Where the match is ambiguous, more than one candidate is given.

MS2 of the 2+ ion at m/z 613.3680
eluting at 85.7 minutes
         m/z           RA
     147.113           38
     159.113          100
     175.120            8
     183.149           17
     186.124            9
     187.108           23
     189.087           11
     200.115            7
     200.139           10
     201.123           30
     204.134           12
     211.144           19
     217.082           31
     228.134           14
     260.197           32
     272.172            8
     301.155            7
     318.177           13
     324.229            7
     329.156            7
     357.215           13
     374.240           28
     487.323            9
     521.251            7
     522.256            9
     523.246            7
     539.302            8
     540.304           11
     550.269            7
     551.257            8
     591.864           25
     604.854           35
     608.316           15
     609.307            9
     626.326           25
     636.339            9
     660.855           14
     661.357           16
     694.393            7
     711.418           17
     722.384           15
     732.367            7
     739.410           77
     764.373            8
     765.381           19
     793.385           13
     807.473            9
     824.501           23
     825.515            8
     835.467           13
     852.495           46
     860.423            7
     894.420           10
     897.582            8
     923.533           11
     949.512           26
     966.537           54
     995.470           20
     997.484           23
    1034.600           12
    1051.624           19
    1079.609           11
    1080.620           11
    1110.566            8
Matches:
- (carb)-REPLSLINLK (85%)
- anything else (15%)
Calculated monoisotopic mass: 1224.7190 Da; Mass error: +2.0 ppm; Share of listed intensity explained: 51%; Cleavages seen: 7 of 9; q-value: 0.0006; Protein: Serine/threonine-protein phosphatase PGAM5, mitochondrial (Pgam5, Q562B5); Position in protein: 64-73; Observed mass: 1224.721 Da
Annotated peaks:
147.113 → y1
260.197 → y2
374.240 → y3
487.323 → y4
897.582 → y8
200.115 → b1
329.156 → b2
626.326 → b5
739.410 → b6
852.495 → b7
966.537 → b8
357.215 → y3-NH3
608.316 → b5-H2O
722.384 → b6-NH3
835.467 → b7-NH3
949.512 → b8-NH3
711.418 → a6
824.501 → a7
604.854 → parent-NH3++
183.149 → int. PL-CO
200.139 → int. IN-CO
201.123 → int. LS
211.144 → int. PL
228.134 → int. IN

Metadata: The sample comes from Rattus norvegicus. The sample was digested using trypsin. The instrument was Q Exactive, and the fragmentation method was HCD.